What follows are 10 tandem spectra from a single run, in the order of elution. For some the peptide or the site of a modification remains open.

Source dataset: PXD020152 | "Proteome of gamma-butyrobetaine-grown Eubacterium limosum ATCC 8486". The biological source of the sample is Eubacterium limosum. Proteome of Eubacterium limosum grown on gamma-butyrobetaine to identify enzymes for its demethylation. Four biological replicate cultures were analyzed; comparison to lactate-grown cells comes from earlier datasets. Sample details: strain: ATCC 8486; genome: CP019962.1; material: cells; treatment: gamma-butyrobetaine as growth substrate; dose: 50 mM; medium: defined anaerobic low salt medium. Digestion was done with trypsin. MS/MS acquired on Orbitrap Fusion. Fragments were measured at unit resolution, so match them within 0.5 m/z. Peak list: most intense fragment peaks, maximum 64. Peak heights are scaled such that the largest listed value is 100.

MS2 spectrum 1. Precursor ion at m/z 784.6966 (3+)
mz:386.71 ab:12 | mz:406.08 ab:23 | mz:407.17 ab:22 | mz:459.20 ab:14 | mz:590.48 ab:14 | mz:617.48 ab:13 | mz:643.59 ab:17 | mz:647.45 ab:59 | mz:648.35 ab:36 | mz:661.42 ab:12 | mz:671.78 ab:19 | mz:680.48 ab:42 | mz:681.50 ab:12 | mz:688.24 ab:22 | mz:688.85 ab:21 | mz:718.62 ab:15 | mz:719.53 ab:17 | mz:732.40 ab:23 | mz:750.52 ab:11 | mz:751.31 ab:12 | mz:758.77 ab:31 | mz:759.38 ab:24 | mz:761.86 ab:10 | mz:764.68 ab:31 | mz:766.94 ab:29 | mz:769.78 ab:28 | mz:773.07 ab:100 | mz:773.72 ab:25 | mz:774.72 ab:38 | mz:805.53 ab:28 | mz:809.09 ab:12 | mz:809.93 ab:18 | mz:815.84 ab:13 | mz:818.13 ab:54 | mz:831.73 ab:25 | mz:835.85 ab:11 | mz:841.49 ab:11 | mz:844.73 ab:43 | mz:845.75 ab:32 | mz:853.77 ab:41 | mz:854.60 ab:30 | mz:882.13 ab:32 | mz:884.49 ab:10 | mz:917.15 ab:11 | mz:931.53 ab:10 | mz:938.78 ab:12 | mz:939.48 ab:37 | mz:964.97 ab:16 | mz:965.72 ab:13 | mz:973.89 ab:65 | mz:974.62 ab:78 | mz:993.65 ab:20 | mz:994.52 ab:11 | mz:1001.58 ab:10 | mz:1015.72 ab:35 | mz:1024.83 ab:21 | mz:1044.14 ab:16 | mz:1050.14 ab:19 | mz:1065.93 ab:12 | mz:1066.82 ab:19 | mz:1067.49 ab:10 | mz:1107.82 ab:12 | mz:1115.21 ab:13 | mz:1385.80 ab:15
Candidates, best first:
* HFNAGIAEC[Carbamidomethyl]DLMGMSAGLATTGK (0.90)
Precursor error: -1.2 ppm | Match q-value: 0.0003
Labelled peaks: 590.48 (y6); 647.45 (y7); 718.62 (y8); 805.53 (y9); 993.65 (y11); 680.48 (b12^2); 774.72 (b14^2); 818.13 (b15^2); 853.77 (b16^2); 882.13 (b17^2); 938.78 (b18^2); 973.89 (b19^2); 1024.83 (b20^2); 809.09 (b15-18^2); 964.97 (b19-18^2); 1015.72 (b20-18^2); 994.52 (y11 M+1)

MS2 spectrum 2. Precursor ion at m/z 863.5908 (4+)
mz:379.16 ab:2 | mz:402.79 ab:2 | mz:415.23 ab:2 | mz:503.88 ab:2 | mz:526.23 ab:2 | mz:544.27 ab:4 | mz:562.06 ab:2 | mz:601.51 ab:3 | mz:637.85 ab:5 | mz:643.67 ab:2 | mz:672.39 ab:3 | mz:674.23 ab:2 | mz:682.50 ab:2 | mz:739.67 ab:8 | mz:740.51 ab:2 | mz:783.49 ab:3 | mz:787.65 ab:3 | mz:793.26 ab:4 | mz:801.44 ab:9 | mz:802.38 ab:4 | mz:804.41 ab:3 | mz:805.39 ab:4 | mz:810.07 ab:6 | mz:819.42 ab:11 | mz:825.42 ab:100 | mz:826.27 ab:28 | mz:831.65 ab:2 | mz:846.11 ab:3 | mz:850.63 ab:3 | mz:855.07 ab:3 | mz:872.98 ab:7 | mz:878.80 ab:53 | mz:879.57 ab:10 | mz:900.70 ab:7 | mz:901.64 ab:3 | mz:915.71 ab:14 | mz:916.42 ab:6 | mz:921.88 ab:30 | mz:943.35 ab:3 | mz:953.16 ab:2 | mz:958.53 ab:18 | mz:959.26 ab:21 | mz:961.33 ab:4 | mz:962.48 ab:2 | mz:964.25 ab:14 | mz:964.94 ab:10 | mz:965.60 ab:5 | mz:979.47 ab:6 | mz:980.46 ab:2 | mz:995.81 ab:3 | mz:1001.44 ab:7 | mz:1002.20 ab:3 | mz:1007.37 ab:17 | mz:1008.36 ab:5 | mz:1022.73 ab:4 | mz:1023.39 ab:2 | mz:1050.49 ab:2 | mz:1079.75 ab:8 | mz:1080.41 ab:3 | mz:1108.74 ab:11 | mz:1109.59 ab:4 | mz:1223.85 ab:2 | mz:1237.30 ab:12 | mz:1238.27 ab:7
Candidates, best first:
* ESSEEQEC[Carbamidomethyl]PC[Carbamidomethyl]GDDEPESHIDDSDM[Oxidation]PDGLKK (0.90)
Precursor error: +1.4 ppm | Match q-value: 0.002
Labelled peaks: 804.41 (y7); 900.70 (y16^2); 964.94 (y17^2); 1022.73 (y18^2); 1237.30 (y22^2); 825.42 (y22^3); 878.80 (y23^3); 964.25 (y25^3); 1007.37 (y26^3); 562.06 (b5); 819.42 (b7); 979.47 (b8); 415.23 (b4-18); 544.27 (b5-18); 801.44 (b7-18); 961.33 (b8-18); 1108.74 (y20^2 or b19^2); 802.38 (b7-18 M+1); 962.48 (b8-18 M+1); 980.46 (b8 M+1)

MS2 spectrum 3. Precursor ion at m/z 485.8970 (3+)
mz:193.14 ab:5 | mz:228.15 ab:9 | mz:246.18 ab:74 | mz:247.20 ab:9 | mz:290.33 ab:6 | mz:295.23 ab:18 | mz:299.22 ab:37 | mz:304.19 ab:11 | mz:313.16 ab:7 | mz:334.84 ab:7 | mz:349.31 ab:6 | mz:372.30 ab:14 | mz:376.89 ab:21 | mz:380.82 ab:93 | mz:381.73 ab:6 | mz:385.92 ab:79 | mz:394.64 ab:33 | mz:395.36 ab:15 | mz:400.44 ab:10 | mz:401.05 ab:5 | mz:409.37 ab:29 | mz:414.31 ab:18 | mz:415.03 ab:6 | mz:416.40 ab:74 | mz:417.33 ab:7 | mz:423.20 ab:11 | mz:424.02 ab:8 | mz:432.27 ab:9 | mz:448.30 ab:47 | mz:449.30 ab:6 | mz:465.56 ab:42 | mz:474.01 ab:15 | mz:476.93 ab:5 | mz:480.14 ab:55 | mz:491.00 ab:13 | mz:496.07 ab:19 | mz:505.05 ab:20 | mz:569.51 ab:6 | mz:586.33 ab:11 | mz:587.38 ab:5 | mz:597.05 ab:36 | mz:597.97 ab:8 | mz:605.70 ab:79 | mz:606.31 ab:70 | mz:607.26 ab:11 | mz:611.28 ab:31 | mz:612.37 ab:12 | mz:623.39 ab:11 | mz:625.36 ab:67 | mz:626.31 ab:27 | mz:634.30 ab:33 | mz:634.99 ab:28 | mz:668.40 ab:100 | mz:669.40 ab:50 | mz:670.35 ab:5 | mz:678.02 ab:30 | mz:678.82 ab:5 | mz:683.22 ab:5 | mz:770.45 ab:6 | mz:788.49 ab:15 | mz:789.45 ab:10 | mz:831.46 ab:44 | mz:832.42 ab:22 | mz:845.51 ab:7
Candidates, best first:
* TSEHGIYGYSDVK (0.99)
Precursor error: +1.0 ppm | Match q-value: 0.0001
Labelled peaks: 246.18 (y2); 448.30 (y4); 611.28 (y5); 668.40 (y6); 334.84 (y6^2); 831.46 (y7); 416.40 (y7^2); 634.30 (y11^2); 678.02 (y12^2); 625.36 (b6); 313.16 (b6^2); 788.49 (b7); 394.64 (b7^2); 845.51 (b8); 423.20 (b8^2); 505.05 (b9^2); 605.70 (b11^2); 304.19 (b6-18^2); 770.45 (b7-18); 385.92 (b7-18^2); 414.31 (b8-18^2); 290.33 (a3); 228.15 (b4^2 or y2-18); 480.14 (prec-18^3); 449.30 (y4 M+1); 612.37 (y5 M+1); 626.31 (b6 M+1); 669.40 (y6 M+1); 832.42 (y7 M+1)

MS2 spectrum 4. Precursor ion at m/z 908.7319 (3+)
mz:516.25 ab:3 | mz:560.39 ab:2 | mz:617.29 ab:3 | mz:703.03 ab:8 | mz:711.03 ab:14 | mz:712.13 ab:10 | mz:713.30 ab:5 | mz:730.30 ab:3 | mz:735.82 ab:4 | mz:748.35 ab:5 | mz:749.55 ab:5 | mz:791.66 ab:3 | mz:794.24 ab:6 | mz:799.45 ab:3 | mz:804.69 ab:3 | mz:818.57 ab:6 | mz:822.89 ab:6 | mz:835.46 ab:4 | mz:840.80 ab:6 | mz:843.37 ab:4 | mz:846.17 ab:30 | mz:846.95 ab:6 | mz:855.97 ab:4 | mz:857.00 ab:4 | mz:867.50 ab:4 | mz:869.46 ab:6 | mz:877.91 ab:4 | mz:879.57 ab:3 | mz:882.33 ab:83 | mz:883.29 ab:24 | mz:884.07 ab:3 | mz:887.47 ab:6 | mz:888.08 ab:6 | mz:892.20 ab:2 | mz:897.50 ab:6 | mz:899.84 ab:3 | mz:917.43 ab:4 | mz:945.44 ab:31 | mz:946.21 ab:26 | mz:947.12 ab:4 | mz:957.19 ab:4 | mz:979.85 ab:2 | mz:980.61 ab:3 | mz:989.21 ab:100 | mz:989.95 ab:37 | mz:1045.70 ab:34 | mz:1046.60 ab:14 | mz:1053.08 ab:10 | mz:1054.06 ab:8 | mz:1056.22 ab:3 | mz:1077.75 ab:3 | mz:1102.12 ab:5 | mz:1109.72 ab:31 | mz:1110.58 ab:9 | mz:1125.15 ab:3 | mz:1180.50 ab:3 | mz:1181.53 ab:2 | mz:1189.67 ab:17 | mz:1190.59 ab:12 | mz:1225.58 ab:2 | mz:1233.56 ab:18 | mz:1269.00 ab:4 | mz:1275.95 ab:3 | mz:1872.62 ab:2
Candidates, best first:
* TSASC[Carbamidomethyl]QISGFTDM[Oxidation]AGGMSFRPTAGDR (0.70)
* TSASC[Carbamidomethyl]QISGFTDMAGGM[Oxidation]SFRPTAGDR (0.15)
The doubt is over which residue is modified.
Labelled peaks for the first candidate: 843.37 (y16^2); 945.44 (y18^2); 989.21 (y19^2); 1045.70 (y20^2); 1109.72 (y21^2); 846.17 (y24^3); 748.35 (b7); 835.46 (b8); 892.20 (b9); 794.24 (b16^2); 730.30 (b7-18); 1189.67 (b23^2 or y22^2)

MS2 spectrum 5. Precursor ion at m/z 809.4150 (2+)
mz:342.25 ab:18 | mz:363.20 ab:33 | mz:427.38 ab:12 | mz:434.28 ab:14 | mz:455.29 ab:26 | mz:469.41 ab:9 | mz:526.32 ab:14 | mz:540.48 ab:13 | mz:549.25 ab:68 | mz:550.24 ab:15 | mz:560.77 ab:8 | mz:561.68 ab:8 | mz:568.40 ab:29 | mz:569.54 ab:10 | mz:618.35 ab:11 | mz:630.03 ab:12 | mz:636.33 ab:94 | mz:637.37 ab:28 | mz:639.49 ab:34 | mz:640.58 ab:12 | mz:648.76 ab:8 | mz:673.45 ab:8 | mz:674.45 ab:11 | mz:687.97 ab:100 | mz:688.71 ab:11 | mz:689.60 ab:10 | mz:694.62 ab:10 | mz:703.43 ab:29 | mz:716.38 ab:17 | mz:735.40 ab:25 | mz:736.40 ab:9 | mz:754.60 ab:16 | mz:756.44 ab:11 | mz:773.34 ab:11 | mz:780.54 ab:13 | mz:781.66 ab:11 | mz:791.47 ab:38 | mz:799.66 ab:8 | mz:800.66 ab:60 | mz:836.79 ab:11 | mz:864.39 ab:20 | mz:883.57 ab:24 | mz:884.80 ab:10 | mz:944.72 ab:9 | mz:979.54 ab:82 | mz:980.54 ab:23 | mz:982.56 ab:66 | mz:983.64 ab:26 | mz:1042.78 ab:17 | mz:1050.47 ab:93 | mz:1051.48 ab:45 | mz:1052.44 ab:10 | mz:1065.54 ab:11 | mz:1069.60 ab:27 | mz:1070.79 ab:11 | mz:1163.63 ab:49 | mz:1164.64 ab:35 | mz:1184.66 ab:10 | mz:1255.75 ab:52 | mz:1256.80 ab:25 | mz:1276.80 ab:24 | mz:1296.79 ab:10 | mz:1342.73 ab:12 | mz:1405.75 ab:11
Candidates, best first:
* LVEIIADEVSDASEK (0.99)
Precursor error: +0.6 ppm | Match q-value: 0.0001
Labelled peaks: 363.20 (y3); 434.28 (y4); 549.25 (y5); 636.33 (y6); 735.40 (y7); 864.39 (y8); 979.54 (y9); 1050.47 (y10); 1163.63 (y11); 1276.80 (y12); 1405.75 (y13); 703.43 (y13^2); 342.25 (b3); 455.29 (b4); 568.40 (b5); 639.49 (b6); 754.60 (b7); 883.57 (b8); 982.56 (b9); 1069.60 (b10); 1184.66 (b11); 1255.75 (b12); 1342.73 (b13); 618.35 (y6-18); 427.38 (a4); 540.48 (a5); 800.66 (prec-18^2); 550.24 (y5 M+1); 569.54 (b5 M+1); 637.37 (y6 M+1); 640.58 (b6 M+1); 736.40 (y7 M+1); 980.54 (y9 M+1); 983.64 (b9 M+1); 1051.48 (y10 M+1); 1070.79 (b10 M+1); 1164.64 (y11 M+1); 1256.80 (b12 M+1)

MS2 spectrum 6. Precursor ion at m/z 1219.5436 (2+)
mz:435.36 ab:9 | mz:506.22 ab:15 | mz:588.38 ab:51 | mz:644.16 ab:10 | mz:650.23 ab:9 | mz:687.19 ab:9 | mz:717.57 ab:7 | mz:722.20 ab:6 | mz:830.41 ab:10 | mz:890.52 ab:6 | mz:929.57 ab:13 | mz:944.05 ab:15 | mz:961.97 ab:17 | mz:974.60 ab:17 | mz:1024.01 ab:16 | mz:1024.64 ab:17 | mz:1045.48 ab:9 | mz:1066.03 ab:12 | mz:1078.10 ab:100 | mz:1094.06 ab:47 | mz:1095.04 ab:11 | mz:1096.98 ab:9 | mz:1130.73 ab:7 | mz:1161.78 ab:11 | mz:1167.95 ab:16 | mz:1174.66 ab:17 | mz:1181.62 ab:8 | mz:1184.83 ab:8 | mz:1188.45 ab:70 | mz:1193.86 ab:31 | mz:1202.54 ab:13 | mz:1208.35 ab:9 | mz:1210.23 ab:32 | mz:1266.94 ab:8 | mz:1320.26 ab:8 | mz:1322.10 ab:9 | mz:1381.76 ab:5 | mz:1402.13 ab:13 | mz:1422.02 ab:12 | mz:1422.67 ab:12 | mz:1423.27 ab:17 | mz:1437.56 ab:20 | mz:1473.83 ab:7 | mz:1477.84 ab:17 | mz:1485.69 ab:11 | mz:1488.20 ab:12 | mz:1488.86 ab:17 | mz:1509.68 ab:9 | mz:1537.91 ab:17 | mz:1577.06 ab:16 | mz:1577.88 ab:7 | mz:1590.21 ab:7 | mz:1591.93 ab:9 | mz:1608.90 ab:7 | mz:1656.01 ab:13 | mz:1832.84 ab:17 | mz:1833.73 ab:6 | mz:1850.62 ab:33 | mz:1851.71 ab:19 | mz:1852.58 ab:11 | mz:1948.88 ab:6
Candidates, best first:
* DLYNNEIVEC[Carbamidomethyl]DGSVEIPGDSGR (0.90)
Precursor error: +0.9 ppm | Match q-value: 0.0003
Labelled peaks: 588.38 (y6); 830.41 (y8); 929.57 (y9); 1188.45 (y12); 1477.84 (y14); 1024.01 (y19^2); 506.22 (b4); 1422.67 (b12); 1509.68 (b13); 1608.90 (b14); 1850.62 (b16); 1832.84 (b16-18); 1210.23 (prec-18^2); 1833.73 (b16-18 M+1); 1851.71 (b16 M+1)

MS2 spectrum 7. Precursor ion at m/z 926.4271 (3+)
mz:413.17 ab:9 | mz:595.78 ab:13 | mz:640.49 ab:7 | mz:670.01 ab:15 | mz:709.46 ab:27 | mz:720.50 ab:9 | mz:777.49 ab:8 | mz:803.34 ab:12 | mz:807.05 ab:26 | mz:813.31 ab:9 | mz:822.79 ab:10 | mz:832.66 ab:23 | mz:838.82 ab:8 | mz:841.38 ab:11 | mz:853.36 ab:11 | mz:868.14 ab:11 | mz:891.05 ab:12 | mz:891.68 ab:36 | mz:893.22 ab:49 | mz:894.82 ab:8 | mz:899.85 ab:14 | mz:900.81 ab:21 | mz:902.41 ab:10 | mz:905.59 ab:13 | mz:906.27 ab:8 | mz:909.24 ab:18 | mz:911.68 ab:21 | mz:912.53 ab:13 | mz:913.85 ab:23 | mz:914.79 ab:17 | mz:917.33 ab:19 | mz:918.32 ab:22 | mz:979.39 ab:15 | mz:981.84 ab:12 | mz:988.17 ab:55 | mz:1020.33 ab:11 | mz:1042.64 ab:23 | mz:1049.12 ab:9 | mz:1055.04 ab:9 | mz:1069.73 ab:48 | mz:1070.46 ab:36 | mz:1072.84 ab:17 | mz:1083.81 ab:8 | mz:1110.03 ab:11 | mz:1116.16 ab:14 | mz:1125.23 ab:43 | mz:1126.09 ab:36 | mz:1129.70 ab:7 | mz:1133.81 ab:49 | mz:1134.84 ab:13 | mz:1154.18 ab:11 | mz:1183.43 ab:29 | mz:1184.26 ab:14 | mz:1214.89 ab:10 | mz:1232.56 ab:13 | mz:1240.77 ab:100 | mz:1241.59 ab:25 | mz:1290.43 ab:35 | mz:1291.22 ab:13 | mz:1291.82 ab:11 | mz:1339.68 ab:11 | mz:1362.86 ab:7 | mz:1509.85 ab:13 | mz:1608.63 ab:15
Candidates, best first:
* TPVDVQYMYQNTSAHGYIGGSAFDR (0.99)
Precursor error: +1.6 ppm | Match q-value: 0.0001
Labelled peaks: 709.46 (y7); 1042.64 (y10); 841.38 (y16^2); 988.17 (y18^2); 1069.73 (y19^2); 1133.81 (y20^2); 1183.43 (y21^2); 1240.77 (y22^2); 1290.43 (y23^2); 893.22 (y24^3); 413.17 (b4); 640.49 (b6); 803.34 (b7); 1339.68 (b11); 917.33 (b8-17)

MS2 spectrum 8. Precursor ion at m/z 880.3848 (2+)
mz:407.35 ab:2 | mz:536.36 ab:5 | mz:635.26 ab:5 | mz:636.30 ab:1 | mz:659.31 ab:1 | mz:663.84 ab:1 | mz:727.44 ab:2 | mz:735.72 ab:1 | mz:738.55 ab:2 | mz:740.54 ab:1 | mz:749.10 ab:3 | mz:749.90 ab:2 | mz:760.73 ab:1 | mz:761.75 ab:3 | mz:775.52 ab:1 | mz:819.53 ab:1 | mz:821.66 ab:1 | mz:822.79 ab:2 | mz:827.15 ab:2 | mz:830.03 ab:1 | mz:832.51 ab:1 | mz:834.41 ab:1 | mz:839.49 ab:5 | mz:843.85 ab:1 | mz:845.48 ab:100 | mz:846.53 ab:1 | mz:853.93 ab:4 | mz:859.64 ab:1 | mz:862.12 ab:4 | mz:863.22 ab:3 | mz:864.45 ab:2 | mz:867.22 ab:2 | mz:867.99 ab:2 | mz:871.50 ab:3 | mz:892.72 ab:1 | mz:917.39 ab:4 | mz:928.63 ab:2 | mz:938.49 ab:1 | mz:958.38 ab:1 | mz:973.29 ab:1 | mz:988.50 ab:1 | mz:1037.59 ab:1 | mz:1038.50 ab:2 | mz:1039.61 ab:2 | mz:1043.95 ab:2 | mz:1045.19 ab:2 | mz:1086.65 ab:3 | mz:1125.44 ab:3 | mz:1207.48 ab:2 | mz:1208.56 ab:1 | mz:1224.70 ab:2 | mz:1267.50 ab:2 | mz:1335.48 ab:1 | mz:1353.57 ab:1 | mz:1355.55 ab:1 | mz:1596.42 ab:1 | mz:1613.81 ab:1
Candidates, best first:
* DFTENDC[Carbamidomethyl]GWVEFIK (0.90)
Precursor error: -0.5 ppm | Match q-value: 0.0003
Labelled peaks: 407.35 (y3); 536.36 (y4); 635.26 (y5); 1038.50 (y8); 1267.50 (y10); 1125.44 (b9); 1207.48 (b10-17); 871.50 (prec-18^2); 636.30 (y5 M+1); 1039.61 (y8 M+1); 1208.56 (b10-17 M+1)

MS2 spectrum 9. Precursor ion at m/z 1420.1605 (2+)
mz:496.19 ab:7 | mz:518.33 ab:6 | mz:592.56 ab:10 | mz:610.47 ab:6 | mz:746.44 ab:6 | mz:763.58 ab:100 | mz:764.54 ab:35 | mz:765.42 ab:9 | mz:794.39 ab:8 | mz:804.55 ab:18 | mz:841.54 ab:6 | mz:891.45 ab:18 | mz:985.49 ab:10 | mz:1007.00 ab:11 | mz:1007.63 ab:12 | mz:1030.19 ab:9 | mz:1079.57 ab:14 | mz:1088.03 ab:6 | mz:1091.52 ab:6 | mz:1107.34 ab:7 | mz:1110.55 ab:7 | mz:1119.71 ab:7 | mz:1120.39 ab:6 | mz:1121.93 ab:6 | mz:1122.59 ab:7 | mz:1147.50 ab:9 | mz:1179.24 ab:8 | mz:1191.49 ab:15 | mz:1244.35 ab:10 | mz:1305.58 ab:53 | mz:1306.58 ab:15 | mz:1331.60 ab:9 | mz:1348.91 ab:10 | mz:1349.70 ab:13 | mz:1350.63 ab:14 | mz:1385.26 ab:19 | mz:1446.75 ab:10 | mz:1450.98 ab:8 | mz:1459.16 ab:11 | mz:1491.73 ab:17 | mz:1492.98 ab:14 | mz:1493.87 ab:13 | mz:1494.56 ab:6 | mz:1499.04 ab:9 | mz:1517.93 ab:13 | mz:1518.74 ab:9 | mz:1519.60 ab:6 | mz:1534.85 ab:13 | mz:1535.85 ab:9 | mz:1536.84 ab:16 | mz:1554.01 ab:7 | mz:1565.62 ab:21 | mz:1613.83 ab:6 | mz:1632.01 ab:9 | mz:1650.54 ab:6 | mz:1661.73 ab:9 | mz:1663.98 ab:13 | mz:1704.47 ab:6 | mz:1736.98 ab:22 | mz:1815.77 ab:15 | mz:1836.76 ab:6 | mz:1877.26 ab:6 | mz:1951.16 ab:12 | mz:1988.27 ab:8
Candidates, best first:
* DAEMIIMGDDSGLSVDALDGAPGIYSAR (0.90)
Precursor error: +0.4 ppm | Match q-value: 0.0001
Labelled peaks: 496.19 (y4); 763.58 (y7); 891.45 (y9); 1119.71 (y11); 1305.58 (y13); 1491.73 (y15); 1661.73 (y17); 804.55 (b7); 1091.52 (b10); 1534.85 (b15); 1815.77 (b18-18); 764.54 (y7 M+1); 1306.58 (y13 M+1); 1535.85 (b15 M+1)

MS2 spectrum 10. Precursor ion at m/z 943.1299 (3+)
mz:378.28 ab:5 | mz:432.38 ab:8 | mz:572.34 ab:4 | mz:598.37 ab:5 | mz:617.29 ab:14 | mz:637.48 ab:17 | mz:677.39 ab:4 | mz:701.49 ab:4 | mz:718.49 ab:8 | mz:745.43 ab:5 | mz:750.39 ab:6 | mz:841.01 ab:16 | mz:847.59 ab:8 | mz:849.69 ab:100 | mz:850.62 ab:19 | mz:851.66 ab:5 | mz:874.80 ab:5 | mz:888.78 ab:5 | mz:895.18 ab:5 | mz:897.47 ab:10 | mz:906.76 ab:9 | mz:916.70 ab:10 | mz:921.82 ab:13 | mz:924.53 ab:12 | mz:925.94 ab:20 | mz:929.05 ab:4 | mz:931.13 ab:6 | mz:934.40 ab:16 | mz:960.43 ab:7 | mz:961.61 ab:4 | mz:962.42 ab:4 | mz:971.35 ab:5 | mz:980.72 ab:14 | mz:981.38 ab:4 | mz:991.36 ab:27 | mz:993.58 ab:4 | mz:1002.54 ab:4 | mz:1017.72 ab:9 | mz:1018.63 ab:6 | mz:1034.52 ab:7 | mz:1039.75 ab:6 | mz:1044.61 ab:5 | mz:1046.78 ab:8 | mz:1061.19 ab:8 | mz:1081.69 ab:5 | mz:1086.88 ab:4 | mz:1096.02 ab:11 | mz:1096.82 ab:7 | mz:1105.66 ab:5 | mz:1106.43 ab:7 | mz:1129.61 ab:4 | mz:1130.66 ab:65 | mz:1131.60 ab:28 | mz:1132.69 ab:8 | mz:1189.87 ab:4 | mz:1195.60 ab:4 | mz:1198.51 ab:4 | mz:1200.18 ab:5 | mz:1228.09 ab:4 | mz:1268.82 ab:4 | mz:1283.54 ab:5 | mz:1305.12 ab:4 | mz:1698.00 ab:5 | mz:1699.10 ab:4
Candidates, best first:
* YIDQVVELGIPYELNTMVLDMEDK (0.99)
Precursor error: -1.0 ppm | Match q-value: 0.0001
Labelled peaks: 637.48 (y5); 750.39 (y6); 980.72 (y8); 1081.69 (y9); 1195.60 (y10); 1698.00 (y14); 934.40 (y16^2); 991.36 (y17^2); 718.49 (b6); 847.59 (b7); 1017.72 (b9); 1130.66 (b10); 924.53 (b16^2); 1039.75 (b18^2); 701.49 (b6-17); 849.69 (y7 or y14^2); 925.94 (y16-18^2 or y16-17^2); 1096.02 (b19^2 or y19-18^2); 1018.63 (b9 M+1); 1131.60 (b10 M+1); 1699.10 (y14 M+1)